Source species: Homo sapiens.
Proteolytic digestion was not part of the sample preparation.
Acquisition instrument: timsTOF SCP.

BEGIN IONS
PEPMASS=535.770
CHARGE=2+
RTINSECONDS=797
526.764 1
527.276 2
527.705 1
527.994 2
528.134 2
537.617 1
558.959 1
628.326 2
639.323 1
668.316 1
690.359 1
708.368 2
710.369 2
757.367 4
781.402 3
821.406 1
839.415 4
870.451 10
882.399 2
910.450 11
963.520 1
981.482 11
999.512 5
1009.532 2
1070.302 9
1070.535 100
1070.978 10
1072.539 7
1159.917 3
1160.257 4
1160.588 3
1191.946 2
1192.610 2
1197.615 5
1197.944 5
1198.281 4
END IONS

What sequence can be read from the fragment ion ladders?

A precursor at m/z 535.770 with charge 2+ means a neutral mass of 1069.525 Da.

y series, read from the C-terminus, beginning at water plus a proton (19.018):
y? 628.326: +609.308 = a gap of unknown composition
y? 757.367: +129.041 = E
y? 870.451: +113.084 = L/I
Last y ion to whole peptide (MH+): 200.08 = a gap that could be A + E, or C + P

The b ions, taken from the N-terminus, build up from a proton (1.007):
b? 708.368: +707.361 = a gap of unknown composition
b? 839.415: +131.047 = M
b? 910.450: +71.035 = A
b? 981.482: +71.032 = A
The last b ion falls 71.04 short of MH+ minus water, which corresponds to A

From b 708.368, y 628.326 and the neutral mass: 265.15 = a gap that could be H + K

These singly charged ions give only part of the sequence: [gap 200.08]LE[gap 265.15]MAAA. L is written for L/I.

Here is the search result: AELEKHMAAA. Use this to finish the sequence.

AE accounts for the 200.08 gap (calc. 200.080).
KH accounts for the 265.15 gap (calc. 265.154).
Its calculated mass is 1069.523 Da, and the precursor gives 1069.525.

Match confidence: 99%
Fragment annotation: 526.76 = precursor-H2O 2+, 628.33 = y6, 690.36 = b6-H2O, 708.37 = b6, 757.37 = y7, 821.41 = b7-H2O, 839.42 = b7, 870.45 = y8, 910.45 = b8, 981.48 = b9, 1070.54 = precursor